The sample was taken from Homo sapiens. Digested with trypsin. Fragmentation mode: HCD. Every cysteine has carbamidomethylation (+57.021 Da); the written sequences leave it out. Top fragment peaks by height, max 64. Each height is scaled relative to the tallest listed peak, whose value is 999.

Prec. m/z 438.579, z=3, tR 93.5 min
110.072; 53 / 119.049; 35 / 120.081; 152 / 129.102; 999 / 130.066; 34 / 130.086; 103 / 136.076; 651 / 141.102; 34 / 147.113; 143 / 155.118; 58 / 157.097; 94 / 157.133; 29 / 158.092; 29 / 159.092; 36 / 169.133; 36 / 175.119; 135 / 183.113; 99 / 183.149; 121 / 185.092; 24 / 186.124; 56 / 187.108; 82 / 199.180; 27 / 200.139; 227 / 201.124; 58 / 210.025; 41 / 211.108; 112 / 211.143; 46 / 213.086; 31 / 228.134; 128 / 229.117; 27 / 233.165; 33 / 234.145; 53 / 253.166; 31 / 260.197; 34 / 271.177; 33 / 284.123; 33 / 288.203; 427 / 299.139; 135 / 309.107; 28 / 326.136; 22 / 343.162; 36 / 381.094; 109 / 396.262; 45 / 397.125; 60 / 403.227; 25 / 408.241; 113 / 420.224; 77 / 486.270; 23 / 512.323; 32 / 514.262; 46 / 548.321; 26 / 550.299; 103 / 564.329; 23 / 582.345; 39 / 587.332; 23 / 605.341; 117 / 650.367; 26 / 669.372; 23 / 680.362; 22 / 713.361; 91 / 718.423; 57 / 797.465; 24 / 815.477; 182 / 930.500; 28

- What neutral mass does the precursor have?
  1312.715 Da, which is the difference m/z − 1.00728 multiplied by 3.

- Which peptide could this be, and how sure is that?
  GVNLDPLGKWSK (confidence 99%)

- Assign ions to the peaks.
  147.113 is y1 +K, 234.145 is y2 +S, 420.224 is y3 +W, 548.321 is y4 +K, 605.341 is y5 +G, 718.423 is y6 +L, 815.477 is y7 +P, 408.241 is y7(2+), 930.500 is y8 +D, 157.097 is b2 +GV, 130.086 is y1-NH3, 587.332 is y5-H2O, 797.465 is y7-H2O, 129.102 is a2, 343.162 is internal NLD, 396.262 is internal PLGK, 669.372 is internal PLGKWS, 159.092 is imm. W